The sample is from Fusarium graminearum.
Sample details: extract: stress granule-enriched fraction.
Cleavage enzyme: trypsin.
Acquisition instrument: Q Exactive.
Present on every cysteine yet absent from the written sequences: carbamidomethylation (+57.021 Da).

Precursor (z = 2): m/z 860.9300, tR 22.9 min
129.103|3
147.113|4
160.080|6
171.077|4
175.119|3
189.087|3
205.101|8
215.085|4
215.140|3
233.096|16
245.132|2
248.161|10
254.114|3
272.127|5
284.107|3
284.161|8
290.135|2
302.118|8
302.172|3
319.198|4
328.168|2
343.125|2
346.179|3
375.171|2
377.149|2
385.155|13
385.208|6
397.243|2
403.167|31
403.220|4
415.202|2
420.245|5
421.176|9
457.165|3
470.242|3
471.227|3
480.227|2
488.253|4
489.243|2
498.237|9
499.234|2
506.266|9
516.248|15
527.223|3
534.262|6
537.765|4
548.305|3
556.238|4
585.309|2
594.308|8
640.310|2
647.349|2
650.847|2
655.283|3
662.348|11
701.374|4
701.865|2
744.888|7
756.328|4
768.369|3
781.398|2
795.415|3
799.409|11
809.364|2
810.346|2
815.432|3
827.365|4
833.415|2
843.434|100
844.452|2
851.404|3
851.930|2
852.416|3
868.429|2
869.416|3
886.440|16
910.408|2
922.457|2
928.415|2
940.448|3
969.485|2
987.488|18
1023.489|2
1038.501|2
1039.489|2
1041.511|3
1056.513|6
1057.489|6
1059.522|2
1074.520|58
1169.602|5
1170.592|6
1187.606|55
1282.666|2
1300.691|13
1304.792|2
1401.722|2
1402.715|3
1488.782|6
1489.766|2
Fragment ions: y1 (147.11) | y2 (248.16) | y3 (319.20) | y4 (420.25) | y5 (548.31) | y6 (662.35) | y7 (799.41) | y8 (886.44) | y9 (987.49) | y10 (1074.52) | y10^2 (537.77) | y11 (1187.61) | y11^2 (594.31) | y12 (1300.69) | y12^2 (650.85) | y13^2 (701.37) | y14 (1488.78) | y14^2 (744.89) | y15^2 (795.42) | b2 (233.10) | b4 (421.18) | b5 (534.26) | b6 (647.35) | b9 (922.46) | b10 (1059.52) | y1-H2O (129.10) | y3-NH3 (302.17) | y4-NH3 (403.22) | y7-H2O (781.40) | y8-H2O (868.43) | y8-NH3 (869.42) | y9-H2O (969.49) | y10-H2O (1056.51) | y10-NH3 (1057.49) | y11-H2O (1169.60) | y12-H2O (1282.67) | b2-H2O (215.09) | b3-H2O (302.12) | b4-H2O (403.17) | b5-H2O (516.25) | b10-H2O (1041.51) | a2 (205.10) | a5 (506.27) | parent-H2O^2 (851.93) | parent-NH3^2 (852.42) | internal TS-H2O (171.08) | internal TS (189.09) | internal TI (215.14) | internal TST-H2O (272.13) | internal TST (290.14)
Assignment: MTSTIISTSHNQTATK - very high, 99%
Chemical formula: C70H121N21O27S; Calculated monoisotopic mass: 1719.8461 Da; Share of listed intensity explained: 62%; Cleavages seen: 15 of 15; Measured neutral mass: 1719.845 Da; Order not fixed by the main ion series: none